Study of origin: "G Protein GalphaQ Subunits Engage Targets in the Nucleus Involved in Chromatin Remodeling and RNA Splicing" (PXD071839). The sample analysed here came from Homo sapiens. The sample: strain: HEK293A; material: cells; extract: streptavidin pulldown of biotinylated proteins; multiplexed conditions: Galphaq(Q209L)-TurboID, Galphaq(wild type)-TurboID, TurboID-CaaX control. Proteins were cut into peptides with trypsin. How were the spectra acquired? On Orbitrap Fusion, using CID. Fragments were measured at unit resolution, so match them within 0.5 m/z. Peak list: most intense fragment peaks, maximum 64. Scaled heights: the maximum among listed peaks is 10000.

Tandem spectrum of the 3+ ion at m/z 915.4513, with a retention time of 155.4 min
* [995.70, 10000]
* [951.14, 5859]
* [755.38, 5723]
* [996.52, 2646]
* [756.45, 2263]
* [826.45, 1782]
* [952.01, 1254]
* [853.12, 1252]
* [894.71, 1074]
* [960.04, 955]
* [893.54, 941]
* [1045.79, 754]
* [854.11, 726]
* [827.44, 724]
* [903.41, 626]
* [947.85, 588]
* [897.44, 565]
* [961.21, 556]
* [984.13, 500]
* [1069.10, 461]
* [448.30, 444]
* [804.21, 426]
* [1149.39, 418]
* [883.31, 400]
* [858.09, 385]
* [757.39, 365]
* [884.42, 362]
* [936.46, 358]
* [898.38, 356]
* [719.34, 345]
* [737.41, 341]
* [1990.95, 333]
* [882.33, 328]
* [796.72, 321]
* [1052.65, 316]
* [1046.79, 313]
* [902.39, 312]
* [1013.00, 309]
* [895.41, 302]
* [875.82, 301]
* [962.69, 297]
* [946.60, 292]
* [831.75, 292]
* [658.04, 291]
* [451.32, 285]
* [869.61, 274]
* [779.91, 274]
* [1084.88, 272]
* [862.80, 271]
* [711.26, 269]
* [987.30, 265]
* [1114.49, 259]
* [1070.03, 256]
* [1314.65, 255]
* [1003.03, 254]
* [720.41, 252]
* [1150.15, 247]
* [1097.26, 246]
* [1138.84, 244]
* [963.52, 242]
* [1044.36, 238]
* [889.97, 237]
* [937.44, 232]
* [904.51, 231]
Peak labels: y5 448.30 | y8 +PPL 755.38 | y9 +A 826.45 | b6 1052.65 | b8 +VY 1314.65 | b11++ +DQF 853.12 | b12++ +T 903.41 | b13++ +L 960.04 | b14++ +A 995.70 | b17++ +PPL 1149.39 | y8-H2O 737.41 | b12-H2O++ 894.71 | b13-H2O++ 951.14 | y8 isotope 756.45 | y9 isotope 827.44
Assignment: [+304.2071]-MEDLMQVYDQFTLAPPLPSASS [90%]
Calculated mass: 2743.3409 Da
Explained intensity: 61%
Bond coverage: 7 of 21
Source protein: Lysine-specific demethylase 6A (KDM6A, O15550)
Residues: 1380-1401